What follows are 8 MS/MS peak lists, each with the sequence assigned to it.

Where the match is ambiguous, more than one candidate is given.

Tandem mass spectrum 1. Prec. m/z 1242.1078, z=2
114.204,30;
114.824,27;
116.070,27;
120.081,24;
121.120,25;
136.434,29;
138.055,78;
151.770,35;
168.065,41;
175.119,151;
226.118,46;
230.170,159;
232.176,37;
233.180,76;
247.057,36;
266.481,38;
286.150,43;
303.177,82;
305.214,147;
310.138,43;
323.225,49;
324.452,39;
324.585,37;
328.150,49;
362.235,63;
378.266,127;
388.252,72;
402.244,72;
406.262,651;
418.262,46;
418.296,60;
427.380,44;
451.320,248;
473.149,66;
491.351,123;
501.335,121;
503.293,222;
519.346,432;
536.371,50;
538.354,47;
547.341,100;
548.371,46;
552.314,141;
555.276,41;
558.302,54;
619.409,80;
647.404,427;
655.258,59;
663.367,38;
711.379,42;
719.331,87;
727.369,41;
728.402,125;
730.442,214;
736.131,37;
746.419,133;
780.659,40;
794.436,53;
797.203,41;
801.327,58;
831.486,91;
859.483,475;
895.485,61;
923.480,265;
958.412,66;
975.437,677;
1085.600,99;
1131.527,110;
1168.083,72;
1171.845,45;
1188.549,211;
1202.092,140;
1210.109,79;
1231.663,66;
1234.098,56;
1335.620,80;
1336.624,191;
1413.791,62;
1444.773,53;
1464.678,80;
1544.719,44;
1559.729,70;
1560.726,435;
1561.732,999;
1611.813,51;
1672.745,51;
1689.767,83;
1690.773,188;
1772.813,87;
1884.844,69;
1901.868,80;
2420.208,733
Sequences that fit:
1. [+304.2071]-TIQM[+15.9949]EPQFGGVPC[+45.9877]PETVQR (90%)
Fragment assignments:
immonium F	120.081
y1	175.119
internal PQ	226.118
internal PC[+45.9877]	247.057
y2-NH3	286.150
y2	303.177
whole tag	305.214
internal PET-H2O	310.138
internal PET	328.150
a1	378.266
y3	402.244
b1	406.262
internal PC[+45.9877]PE	473.149
a2	491.351
b2-H2O	501.335
y4	503.293
b2	519.346
internal PETVQ	555.276
a3	619.409
b3	647.404
y6-H2O	711.379
b4-CH4SO	730.442
b4	794.436
b5-CH4SO	859.483
a5	895.485
b5	923.480
y8-NH3	958.412
y8	975.437
y10	1131.527
y11	1188.549
precursor-CH4SO++	1210.109
b8-CH4SO	1231.663
y12	1335.620
b11-CH4SO	1444.773
y14	1560.726
y15-NH3	1672.745
y15	1689.767
y16-CH4SO	1772.813

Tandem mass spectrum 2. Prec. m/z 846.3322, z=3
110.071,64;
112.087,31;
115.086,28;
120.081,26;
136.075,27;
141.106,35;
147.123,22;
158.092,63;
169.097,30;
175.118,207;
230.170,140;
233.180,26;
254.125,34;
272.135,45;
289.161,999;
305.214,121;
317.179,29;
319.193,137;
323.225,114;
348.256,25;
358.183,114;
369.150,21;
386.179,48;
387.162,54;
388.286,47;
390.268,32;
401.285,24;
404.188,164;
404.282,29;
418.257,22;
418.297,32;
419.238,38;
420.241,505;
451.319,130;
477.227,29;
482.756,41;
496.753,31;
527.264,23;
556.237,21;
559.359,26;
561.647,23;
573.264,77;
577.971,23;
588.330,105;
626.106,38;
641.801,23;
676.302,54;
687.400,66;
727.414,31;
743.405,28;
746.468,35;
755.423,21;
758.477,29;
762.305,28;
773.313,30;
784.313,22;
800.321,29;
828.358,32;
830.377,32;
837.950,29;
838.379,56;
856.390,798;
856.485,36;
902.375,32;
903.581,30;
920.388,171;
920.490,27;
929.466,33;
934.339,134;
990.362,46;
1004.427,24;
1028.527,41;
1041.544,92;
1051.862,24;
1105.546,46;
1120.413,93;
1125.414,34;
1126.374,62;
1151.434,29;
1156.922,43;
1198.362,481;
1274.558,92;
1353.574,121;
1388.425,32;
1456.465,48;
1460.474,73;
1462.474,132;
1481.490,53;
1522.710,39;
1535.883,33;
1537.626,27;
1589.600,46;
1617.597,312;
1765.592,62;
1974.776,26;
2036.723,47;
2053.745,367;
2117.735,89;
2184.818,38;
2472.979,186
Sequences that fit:
1. [+304.2071]-DPAVC[+45.9877]RPC[+45.9877]DC[+45.9877]DPM[+15.9949]GSQDGGR (90%)
Source protein: Laminin subunit beta-2 (Lamb2, Q61292)
Residues: 406-425
Fragment assignments:
immonium R-NH3	112.087
y1-NH3	158.092
y1	175.118
y3-NH3	272.135
y3	289.161
whole tag	305.214
y4-H2O	386.179
y4-NH3	387.162
y4	404.188
b1	420.241
b6++	496.753
internal PAVC[+45.9877]R	573.264
b3	588.330
internal PC[+45.9877]DC[+45.9877]D	626.106
y7	676.302
b4	687.400
y9-CH4SO	856.390
y9-H2O	902.375
y9	920.388
y11-CH4SO	1120.413
b9	1353.574
y14-CH4SO	1481.490
a11	1589.600
b11	1617.597
y19-CH4SO	2053.745
y19	2117.735
b17-CH4SO	2184.818

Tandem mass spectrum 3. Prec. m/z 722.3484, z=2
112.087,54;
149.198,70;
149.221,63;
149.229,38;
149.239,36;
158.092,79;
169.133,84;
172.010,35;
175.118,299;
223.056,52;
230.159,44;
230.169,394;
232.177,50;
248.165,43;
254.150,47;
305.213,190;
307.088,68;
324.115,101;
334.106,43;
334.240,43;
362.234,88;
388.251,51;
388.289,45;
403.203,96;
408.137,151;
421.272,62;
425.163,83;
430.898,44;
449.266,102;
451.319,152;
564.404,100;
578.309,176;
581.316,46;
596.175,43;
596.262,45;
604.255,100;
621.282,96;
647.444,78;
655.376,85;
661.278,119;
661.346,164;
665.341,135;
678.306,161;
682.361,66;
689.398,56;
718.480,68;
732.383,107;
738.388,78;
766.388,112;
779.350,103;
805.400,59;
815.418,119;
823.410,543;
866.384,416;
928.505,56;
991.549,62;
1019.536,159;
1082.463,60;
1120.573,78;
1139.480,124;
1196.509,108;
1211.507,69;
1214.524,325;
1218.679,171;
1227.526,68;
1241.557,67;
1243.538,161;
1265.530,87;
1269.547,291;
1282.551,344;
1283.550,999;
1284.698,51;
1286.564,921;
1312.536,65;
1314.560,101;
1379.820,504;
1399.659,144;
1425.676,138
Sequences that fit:
1. [+304.2071]-GSESTGPVTC[+45.9877]R (90%)
Source protein: Titin (Ttn, A2ASS6)
Residues: 30817-30827
Fragment assignments:
immonium R-NH3	112.087
y1-NH3	158.092
y1	175.118
internal GPV	254.150
whole tag	305.213
y2-NH3	307.088
y2	324.115
a1	334.240
b1	362.234
y3-NH3	408.137
a2	421.272
y3	425.163
b2	449.266
b3	578.309
y5-NH3	604.255
y5	621.282
y6-NH3	661.278
b4	665.341
y6	678.306
a5	738.388
b5	766.388
y7	779.350
b6-H2O	805.400
b6	823.410
y8	866.384
b8	1019.536
y10	1082.463
b9	1120.573

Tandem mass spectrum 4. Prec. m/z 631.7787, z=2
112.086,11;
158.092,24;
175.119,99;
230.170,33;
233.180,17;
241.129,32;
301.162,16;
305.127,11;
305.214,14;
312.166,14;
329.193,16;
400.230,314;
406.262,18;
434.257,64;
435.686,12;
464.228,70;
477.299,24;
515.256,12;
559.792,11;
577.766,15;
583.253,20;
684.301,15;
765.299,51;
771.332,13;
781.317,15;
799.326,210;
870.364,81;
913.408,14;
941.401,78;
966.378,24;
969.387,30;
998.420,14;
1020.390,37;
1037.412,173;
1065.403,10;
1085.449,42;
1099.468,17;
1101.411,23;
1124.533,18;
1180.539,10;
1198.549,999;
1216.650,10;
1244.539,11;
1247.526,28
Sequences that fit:
1. [+304.2071]-EC[+45.9877]TDAAM[+15.9949]R (90%)
Source protein: Anoctamin-10 (Ano10, Q8BH79)
Residues: 91-98
Fragment assignments:
immonium R-NH3	112.086
y1-NH3	158.092
y1	175.119
y2-NH3	305.127
whole tag	305.214
y3-CH4SO	329.193
y4-CH4SO	400.230
a1	406.262
b1	434.257
y4	464.228
y5-CH4SO	515.256
b2	583.253
b3	684.301
y7-CH4SO	765.299
a4	771.332
b4-H2O	781.317
b4	799.326
b5	870.364
a6	913.408
b6	941.401

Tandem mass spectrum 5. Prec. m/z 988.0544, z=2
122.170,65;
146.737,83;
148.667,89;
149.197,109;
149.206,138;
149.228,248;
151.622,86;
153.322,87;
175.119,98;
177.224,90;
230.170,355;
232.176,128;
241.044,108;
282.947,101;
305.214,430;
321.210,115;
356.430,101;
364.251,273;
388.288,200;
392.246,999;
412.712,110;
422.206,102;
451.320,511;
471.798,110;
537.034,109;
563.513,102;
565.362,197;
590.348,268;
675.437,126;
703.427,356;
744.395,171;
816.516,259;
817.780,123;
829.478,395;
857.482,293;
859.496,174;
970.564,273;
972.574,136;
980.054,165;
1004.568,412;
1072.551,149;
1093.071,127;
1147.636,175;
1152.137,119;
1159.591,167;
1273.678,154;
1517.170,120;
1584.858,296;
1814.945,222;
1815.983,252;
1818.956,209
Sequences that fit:
1. (tmtpro)-SPTLLSQDTYNK(tmtpro) (99%)
Elemental formula: C75[13C]14H145N17[15N]4O28
Monoisotopic mass: 1974.0919 Da
Source protein: Muscular LMNA-interacting protein (Mlip, Q5FW52)
Residues: 938-949
Stretches of unproven order: P2-T3, Q7-D8, T9-Y10
Fragment assignments:
whole tag	305.214
a1	364.251
b1	392.246
y1	451.320
y2	565.362
b3	590.348
a4	675.437
b4	703.427
b5	816.516
y4	829.478
y6	1072.551
y7	1159.591

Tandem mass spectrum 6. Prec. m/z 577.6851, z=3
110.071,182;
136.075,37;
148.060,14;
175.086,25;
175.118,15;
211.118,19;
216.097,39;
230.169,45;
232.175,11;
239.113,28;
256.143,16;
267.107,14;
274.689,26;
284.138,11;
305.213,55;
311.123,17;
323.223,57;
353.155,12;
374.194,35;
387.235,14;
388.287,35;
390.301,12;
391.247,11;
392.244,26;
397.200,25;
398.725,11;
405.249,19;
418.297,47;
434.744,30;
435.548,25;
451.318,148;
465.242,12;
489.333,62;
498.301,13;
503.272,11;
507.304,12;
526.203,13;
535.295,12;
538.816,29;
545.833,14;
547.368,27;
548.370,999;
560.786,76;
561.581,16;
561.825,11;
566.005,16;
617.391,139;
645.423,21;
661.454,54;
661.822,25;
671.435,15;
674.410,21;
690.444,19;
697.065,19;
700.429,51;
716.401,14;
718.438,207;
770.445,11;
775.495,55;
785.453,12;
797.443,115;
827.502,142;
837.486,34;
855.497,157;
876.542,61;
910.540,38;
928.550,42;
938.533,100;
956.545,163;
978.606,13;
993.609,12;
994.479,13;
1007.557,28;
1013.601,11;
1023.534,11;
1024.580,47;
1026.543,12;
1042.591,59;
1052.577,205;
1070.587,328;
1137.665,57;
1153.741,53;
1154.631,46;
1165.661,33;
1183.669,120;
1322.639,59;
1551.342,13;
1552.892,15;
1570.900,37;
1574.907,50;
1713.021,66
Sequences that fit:
1. (tmtpro)-LAQTHTNIPK(tmtpro) (99%)
Elemental formula: C65[13C]14H133N17[15N]4O21
Monoisotopic mass: 1730.0336 Da
Source protein: Dipeptidase 1 (Dpep1, P31428)
Residues: 61-70
Stretches of unproven order: none
Fragment assignments:
immonium H	110.071
internal TH-CO	211.118
internal TN	216.097
internal TH	239.113
y2++	274.689
whole tag	305.213
internal HTN	353.155
a1	390.301
b1	418.297
y1	451.318
b2	489.333
y6-H2O++	498.301
y6++	507.304
y2	548.370
b3	617.391
y3	661.454
a4	690.444
b4-H2O	700.429
b4	718.438
y4	775.495
a5	827.502
b5-H2O	837.486
b5	855.497
y5	876.542
a6	928.550
b6-H2O	938.533
b6	956.545
y6	1013.601
a7	1042.591
b7-H2O	1052.577
b7	1070.587
b8-H2O	1165.661
b8	1183.669

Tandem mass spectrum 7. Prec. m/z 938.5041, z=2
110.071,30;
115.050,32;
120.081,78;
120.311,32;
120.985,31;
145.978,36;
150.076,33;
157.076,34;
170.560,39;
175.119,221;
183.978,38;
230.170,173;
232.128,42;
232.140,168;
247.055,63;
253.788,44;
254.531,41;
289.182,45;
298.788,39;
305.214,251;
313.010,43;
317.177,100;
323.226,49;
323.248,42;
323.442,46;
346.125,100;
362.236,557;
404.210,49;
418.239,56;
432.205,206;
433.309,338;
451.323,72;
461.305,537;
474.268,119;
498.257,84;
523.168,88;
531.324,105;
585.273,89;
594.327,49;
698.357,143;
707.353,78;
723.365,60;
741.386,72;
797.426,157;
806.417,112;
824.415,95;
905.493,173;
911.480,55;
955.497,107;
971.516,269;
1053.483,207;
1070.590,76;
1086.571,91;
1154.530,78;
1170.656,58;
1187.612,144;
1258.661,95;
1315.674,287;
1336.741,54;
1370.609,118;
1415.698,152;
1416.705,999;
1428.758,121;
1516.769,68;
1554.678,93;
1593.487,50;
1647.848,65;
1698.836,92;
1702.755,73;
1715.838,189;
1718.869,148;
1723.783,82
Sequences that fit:
1. [+304.2071]-GVPC[+45.9877]VVPGTLEIEGR (90%)
Source protein: Nebulin-related-anchoring protein (Nrap, Q80XB4)
Residues: 1175-1189
Fragment assignments:
y1	175.119
y2	232.140
whole tag	305.214
internal VPC[+45.9877]	346.125
b1	362.236
a2	433.309
b2	461.305
y4	474.268
internal PGTLE	498.257
b4	707.353
b5	806.417
b6	905.493
y9	971.516
y10	1070.590
y13	1415.698

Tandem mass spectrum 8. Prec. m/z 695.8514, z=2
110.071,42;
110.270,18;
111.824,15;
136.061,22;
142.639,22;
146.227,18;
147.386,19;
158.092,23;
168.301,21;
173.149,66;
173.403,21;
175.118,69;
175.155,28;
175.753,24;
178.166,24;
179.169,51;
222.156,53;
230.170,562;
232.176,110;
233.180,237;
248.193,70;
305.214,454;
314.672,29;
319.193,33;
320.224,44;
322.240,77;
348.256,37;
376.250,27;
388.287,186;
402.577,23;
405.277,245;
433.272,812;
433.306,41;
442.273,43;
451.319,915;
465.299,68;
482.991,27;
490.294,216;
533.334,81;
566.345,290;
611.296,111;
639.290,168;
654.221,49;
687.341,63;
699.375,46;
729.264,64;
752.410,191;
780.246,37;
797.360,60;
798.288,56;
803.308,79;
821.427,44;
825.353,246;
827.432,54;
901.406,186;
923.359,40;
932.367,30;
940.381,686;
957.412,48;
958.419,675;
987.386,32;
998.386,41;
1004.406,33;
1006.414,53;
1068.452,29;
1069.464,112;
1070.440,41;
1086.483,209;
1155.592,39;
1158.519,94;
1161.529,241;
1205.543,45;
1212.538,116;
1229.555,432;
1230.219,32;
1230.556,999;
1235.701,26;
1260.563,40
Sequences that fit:
1. [+304.2071]-QGC[+45.9877]GEDK[+304.2071] (90%)
Source protein: Integrin alpha-7 (Itga7, A0A8V5L190)
Residues: 679-685
Fragment assignments:
whole tag	305.214
a1	405.277
b1	433.272
y1-H2O	433.306
y1	451.319
b2	490.294
y2	566.345
a3	611.296
b3	639.290
precursor-NH3++	687.341
y4	752.410
a5	797.360
b5	825.353
y5	901.406
b6-NH3	923.359
b6	940.381
y6	958.419

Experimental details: The sample under study is from Mus musculus. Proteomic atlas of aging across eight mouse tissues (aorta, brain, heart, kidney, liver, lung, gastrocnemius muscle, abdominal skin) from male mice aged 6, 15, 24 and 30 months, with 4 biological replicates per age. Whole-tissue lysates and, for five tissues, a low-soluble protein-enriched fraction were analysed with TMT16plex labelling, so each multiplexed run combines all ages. The protease used was trypsin. Instrument of acquisition: Orbitrap Fusion Lumos.